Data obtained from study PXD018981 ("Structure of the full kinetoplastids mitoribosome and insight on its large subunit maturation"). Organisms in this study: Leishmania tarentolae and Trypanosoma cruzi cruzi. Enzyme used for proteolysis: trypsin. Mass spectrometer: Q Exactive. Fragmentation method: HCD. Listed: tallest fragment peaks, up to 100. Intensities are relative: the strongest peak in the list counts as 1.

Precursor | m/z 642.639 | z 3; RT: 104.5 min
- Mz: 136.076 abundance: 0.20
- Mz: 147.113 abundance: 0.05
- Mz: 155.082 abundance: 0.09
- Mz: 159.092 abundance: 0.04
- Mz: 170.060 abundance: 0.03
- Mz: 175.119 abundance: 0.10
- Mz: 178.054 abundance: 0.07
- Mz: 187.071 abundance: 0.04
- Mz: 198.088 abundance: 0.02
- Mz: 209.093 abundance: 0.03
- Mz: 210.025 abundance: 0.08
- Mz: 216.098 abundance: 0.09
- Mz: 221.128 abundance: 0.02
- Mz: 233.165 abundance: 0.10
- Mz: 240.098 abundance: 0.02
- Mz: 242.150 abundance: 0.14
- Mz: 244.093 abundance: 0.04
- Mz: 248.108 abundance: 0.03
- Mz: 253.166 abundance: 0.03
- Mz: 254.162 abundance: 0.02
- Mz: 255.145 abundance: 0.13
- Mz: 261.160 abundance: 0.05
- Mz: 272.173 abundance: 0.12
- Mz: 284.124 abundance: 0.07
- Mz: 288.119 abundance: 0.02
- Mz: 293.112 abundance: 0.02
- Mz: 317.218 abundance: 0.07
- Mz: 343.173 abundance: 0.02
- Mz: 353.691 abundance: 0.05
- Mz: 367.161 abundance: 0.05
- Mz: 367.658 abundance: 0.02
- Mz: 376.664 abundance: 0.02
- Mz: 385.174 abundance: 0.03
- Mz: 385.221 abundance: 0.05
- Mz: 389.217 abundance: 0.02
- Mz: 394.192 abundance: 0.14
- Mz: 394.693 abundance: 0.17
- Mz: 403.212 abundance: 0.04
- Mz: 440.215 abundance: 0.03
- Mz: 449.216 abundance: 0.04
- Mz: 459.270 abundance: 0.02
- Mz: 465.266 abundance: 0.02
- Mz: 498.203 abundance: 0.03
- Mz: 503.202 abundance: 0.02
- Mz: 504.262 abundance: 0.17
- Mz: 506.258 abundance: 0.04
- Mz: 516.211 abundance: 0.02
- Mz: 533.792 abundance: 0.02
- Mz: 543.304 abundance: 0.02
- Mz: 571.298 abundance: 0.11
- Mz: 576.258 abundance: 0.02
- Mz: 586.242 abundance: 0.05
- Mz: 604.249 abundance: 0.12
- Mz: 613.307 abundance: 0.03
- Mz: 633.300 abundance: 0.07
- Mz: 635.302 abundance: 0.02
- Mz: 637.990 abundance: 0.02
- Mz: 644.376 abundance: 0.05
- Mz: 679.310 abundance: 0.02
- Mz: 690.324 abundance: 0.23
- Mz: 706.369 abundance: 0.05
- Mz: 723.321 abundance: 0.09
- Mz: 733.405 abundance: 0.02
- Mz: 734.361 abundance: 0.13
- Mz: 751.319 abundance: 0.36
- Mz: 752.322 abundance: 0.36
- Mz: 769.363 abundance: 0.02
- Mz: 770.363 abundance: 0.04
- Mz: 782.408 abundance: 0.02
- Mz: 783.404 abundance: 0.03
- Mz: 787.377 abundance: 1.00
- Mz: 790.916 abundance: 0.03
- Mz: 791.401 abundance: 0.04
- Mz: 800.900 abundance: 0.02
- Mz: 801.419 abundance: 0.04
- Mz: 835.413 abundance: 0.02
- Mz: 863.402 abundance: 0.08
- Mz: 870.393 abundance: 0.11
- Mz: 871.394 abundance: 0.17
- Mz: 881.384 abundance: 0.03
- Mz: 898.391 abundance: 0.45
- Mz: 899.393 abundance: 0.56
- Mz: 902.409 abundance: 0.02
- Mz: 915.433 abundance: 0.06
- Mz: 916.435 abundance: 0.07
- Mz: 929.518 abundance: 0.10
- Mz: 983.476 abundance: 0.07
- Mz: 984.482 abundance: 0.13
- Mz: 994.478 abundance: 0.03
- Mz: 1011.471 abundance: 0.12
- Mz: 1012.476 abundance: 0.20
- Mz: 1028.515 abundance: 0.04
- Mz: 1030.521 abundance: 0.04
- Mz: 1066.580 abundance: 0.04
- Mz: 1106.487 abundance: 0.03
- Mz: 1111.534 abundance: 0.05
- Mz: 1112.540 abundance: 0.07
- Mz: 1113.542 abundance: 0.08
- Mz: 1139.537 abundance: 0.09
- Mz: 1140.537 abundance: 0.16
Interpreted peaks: y(1) at 175.119 | y(2) at 272.173 | y(3) at 403.212 | y(4) at 504.262 | y(5) at 633.300 | y(6) at 690.324 | y(7) at 787.377 | y(7)(2+) at 394.192 | y(8) at 915.433 | y(9) at 1028.515 | b(3) at 343.173 | b(4) at 503.202 | b(5) at 604.249 | b(6) at 751.319 | b(7) at 898.391 | b(8) at 1011.471 | b(9) at 1139.537 | y(2)-H2O at 254.162 | y(2)-NH3 at 255.145 | y(7)-H2O at 769.363 | y(8)-H2O(2+) at 449.216 | b(5)-H2O at 586.242 | b(6)-H2O(2+) at 367.161 | a(5) at 576.258 | a(6) at 723.321 | a(7) at 870.393 | a(8) at 983.476 | a(9) at 1111.534 | internal PG at 155.082 | internal GE at 187.071 | internal FL-CO at 233.165 | internal LQ at 242.150 | internal FL at 261.160 | internal PGE at 284.124 | internal GET at 288.119 | internal PGET at 385.174 | internal FLQ at 389.217 | internal PGETM at 516.211 | a(9) M+1 at 1112.540 | a(9) M+2 at 1113.542
Shortlist: {"RGEC[Carbamidomethyl]TFFLQPGETMPR": 0.99}
Modified residues: carbamidomethylation on C4; Molecular formula: C83H128N24O25S2; Calculated monoisotopic mass: 1924.8924 Da; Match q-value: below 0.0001; Protein's organism: Leishmania tarentolae